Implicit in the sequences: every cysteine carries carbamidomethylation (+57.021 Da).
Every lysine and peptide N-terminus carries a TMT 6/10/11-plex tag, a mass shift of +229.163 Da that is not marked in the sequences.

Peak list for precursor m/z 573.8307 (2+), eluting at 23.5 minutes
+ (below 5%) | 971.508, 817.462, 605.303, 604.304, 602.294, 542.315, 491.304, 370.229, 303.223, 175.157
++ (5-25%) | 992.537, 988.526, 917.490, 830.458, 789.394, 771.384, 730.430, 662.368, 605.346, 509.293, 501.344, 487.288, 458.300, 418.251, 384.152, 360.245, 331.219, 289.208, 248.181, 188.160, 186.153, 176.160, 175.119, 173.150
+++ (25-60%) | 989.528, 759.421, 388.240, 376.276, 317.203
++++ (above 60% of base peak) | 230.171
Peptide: SAPGGGN(+0.98)K
Conf.: 99%
Molecular formula: C43[13C]8H85N11[15N]2O16 | Order taken from the database: none
Fragment matches: 230.171 = intact tag, 376.276 = y1+, 759.421 = y6+, 317.203 = b1+, 388.240 = b2+, 360.245 = a2+, 771.384 = b7+, 662.368 = y5+, 289.208 = a1+, 830.458 = y7+, 605.346 = y4+, 384.152 = int. PGGGN(+0.98), 370.229 = b2-H2O+, 491.304 = y2+, 542.315 = b4+

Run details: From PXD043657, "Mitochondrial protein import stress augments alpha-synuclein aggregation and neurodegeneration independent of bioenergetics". Sample organism: Mus musculus. The sample: material: spinal cord, Triton X-100 insoluble fraction; extract: 0.5% Triton X-100 insoluble fraction. Protein cleavage by trypsin. Recorded on Orbitrap Fusion Lumos.